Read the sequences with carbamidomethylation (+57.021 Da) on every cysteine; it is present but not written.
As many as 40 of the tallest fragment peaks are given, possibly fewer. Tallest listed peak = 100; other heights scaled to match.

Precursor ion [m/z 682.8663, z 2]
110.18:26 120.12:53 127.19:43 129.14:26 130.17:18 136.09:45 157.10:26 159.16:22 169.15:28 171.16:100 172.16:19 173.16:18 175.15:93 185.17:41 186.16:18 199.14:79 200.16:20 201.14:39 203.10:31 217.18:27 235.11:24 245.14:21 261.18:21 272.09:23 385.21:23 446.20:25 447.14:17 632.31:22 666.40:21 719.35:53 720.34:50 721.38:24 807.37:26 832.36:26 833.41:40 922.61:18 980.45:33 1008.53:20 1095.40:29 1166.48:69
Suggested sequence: VVADFLSSVGVDR picked at isotope +1 (confidence 0.90)
Modifications: none
Molecular formula: C60H98N16O20
Share of listed intensity explained: 39%
Observed mass: 1363.718 Da (M+1 peak)
Residues the ladder does not order: A3-D4, S8-V9, G10-D12
Interpreted peaks:
- immonium F, 120.12
- y1-H2O, 157.10
- a2, 171.16
- y1, 175.15
- b2, 199.14
- y2-H2O, 272.09
- b4, 385.21
- y4, 446.20
- y6, 632.31
- y7, 719.35
- y8, 832.36

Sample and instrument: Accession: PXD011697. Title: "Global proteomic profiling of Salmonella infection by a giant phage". Origin (species): Salmonella phage SPN3US. Experimental condition: material: cells; medium: M9CA medium with glucose. Digestion of the proteins employed trypsin. Recorded on Orbitrap Fusion Lumos. Fragments were measured at unit resolution, so match them within 0.5 m/z.